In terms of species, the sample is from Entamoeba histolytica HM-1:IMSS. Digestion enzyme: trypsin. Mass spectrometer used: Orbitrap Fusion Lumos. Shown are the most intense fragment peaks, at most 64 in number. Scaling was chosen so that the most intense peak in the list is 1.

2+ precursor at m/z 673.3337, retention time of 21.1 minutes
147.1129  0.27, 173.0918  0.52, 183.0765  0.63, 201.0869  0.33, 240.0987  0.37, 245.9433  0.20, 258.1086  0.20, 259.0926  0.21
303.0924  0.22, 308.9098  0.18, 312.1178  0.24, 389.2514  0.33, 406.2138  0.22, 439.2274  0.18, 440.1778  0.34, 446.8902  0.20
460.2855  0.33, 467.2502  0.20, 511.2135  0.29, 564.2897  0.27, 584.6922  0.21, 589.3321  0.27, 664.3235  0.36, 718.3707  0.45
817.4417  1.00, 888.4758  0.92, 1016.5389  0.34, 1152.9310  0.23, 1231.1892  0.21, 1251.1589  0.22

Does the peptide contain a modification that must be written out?
No, nothing to report.

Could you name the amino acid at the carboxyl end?
K (lysine).

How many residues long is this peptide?
12 residues in total.

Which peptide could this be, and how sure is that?
EAEQAVEEANKK, probability 0.99

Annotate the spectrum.
mz,ion
147.1129,y1
389.2514,y3
460.2855,y4
589.3321,y5
718.3707,y6
817.4417,y7
888.4758,y8
1016.5389,y9
201.0869,b2
564.2897,y10-18^2
183.0765,b2-18
312.1178,b3-18
440.1778,b4-18
511.2135,b5-18
173.0918,a2
664.3235,precursor-18^2
240.0987,int. EQ-18
258.1086,int. EQ
259.0926,int. EE

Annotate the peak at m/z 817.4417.
m/z 817.4417 is labelled y7, which refers to the last 7 residues (VEEANKK), charge 1+.

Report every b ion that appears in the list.
b2.

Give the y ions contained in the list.
y1, y3, y4, y5, y6, y7, y8 and y9.

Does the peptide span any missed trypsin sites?
1; cleavage was missed after K11.